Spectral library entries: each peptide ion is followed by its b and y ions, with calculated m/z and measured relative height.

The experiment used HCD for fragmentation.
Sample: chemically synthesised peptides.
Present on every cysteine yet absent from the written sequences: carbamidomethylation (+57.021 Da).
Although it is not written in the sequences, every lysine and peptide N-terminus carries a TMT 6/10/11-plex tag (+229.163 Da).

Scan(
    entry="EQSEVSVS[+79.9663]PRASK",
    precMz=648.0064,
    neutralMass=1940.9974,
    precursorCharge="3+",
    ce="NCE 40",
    mzs=np.array([345.727,359.213,376.276,394.253,463.308,487.271,534.345,570.802,574.303,703.346,802.414,889.446,988.515]),
    intensities=np.array([3,33,17,100,23,21,35,2,14,50,18,16,2]),
    assignment=["y4²⁺","b1","y1","y5²⁺","y2","b2","y3","y8²⁺","b3","b4","b5","b6","b7"]
)

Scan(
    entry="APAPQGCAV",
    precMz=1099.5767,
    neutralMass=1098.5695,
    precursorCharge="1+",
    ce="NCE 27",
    mzs=np.array([301.207,398.260,469.297,566.350,631.287,694.409,702.324,751.430,799.377,911.461,982.498]),
    intensities=np.array([25,3,49,2,72,15,5,7,100,13,16]),
    assignment=["b1","b2","b3","b4","y6","b5","y7","b6","y8","b7","b8"]
)

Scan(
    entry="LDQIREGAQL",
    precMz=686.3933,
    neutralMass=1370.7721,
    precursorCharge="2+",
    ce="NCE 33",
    mzs=np.array([132.102,260.160,343.254,393.727,428.266,458.281,492.787,517.262,521.298,556.817,586.340,620.846,673.363,699.424,786.447,914.505,1029.532,1112.626]),
    intensities=np.array([7,15,42,4,27,100,20,5,7,26,35,84,15,32,8,67,44,6]),
    assignment=["y1","y2","b1","y7²⁺","b5²⁺","b2","b6²⁺","y5","b7²⁺","b8²⁺","b3","b9²⁺","y6","b4","y7","y8","y9","b8"]
)

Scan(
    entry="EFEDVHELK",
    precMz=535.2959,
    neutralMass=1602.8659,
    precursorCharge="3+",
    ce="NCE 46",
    mzs=np.array([359.213,376.276,378.234,489.360,506.281,618.402,635.324,750.351,755.461,849.419]),
    intensities=np.array([25,28,5,31,14,25,18,100,3,9]),
    assignment=["b1","y1","y4²⁺","y2","b2","y3","b3","b4","y4","b5"]
)

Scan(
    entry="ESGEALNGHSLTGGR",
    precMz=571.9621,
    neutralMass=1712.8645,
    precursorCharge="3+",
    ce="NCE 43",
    mzs=np.array([175.119,232.140,289.162,359.213,364.196,390.210,392.707,446.245,449.728,503.294,562.780,590.326,606.310,632.309,703.346,727.385,784.406,816.430,898.449,930.473,987.494,1011.533]),
    intensities=np.array([29,4,16,22,11,32,2,11,2,39,2,84,2,100,72,10,12,17,10,11,10,2]),
    assignment=["y1","y2","y3","b1","y7²⁺","y4","y8²⁺","b2","y9²⁺","y5","b9²⁺","y6","y12²⁺","b4","b5","y7","y8","b6","y9","b7","b8","y10"]
)

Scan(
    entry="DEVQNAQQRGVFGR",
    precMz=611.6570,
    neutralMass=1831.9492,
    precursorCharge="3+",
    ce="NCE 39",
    mzs=np.array([175.119,232.140,345.197,346.204,379.209,410.233,474.240,478.277,509.781,535.299,566.802,573.308,630.831,649.836,678.347,680.366,701.367,727.881,744.887,801.415,815.410,829.926,886.447]),
    intensities=np.array([85,33,56,15,41,11,100,7,11,56,7,78,7,7,11,22,37,15,41,11,19,19,11]),
    assignment=["y1","y2","b1","y6²⁺","y3","y7²⁺","b2","y4","y9²⁺","y5","y10²⁺","b3","y11²⁺","b9²⁺","b10²⁺","y12²⁺","b4","b11²⁺","y13²⁺","b12²⁺","b5","b13²⁺","b6"]
)

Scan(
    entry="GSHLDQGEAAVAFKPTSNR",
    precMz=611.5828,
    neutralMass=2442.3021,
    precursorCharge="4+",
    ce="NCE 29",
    mzs=np.array([175.119,256.145,287.192,287.651,312.687,370.200,374.224,434.230,462.740,466.280,511.283,527.262,539.814,562.780,574.294,575.333,598.299,607.322,624.012,624.367,624.867,647.833,660.385,683.352,695.904,739.394,757.071,760.425,788.936,852.965,867.452,910.479,924.474,931.552,967.021,1053.516,1078.621,1149.658,1195.590,1248.726,1319.763]),
    intensities=np.array([7,36,1,1,15,100,7,48,36,8,76,54,20,47,31,49,26,51,2,20,53,7,61,2,82,27,2,29,84,35,2,44,2,4,1,2,5,8,1,2,1]),
    assignment=["y1","b3²⁺","b1","y5²⁺","b4²⁺","b5²⁺","b2","b6²⁺","b7²⁺","y6²⁺","b3","b8²⁺","y7²⁺","b9²⁺","y5","y8²⁺","b10²⁺","y15³⁺","b14³⁺","b4","y9²⁺","b11²⁺","y10²⁺","b12²⁺","y11²⁺","b5","b18³⁺","y12²⁺","y13²⁺","y14²⁺","b6","y15²⁺","b7","y6","y16²⁺","b8","y7","y8","b10","y9","y10"]
)